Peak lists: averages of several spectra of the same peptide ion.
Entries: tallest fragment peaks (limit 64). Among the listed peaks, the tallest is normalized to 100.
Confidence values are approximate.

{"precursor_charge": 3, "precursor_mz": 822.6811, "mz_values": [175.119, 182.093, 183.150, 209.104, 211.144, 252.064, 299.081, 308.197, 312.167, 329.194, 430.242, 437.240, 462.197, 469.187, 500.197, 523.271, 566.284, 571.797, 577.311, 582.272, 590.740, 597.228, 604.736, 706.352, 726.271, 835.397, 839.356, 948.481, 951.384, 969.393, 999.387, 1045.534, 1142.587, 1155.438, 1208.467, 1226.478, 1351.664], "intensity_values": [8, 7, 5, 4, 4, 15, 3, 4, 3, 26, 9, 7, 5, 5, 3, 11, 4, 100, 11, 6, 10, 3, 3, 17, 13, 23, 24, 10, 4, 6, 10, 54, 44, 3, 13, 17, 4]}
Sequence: C(cam)PHAMEIC(cam)S(ph)SAPPLEEFTPGR
Confidence: about even, 55%
Alternatives: C(cam)PHAMEIC(cam)SS(ph)APPLEEFTPGR (about even, 40%)
Too few site-determining ions to place the modification firmly.
Identified fragments (top candidate):
| m/z | ion |
|---|---|
| 175.119 | y1 |
| 329.194 | y3 |
| 430.242 | y4 |
| 577.311 | y5 |
| 706.352 | y6 |
| 835.397 | y7 |
| 948.481 | y8 |
| 1045.534 | y9 |
| 523.271 | y9²⁺ |
| 1142.587 | y10 |
| 571.797 | y10²⁺ |
| 597.228 | b5 |
| 726.271 | b6 |
| 839.356 | b7 |
| 999.387 | b8 |
| 500.197 | b8²⁺ |
| 312.167 | y3-NH3 |
| 1155.438 | b10-H3PO4 |
| 1226.478 | b11-H3PO4 |
| 183.150 | int(PL-CO) |
| 209.104 | int(HA) |
| 211.144 | int(PL) |
| 308.197 | int(PPL) |
| 437.240 | int(PPLE) |
| 469.187 | int(HAME) |
| 566.284 | int(PPLEE) |

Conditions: The sample material stems from Escherichia coli. These are HCD spectra.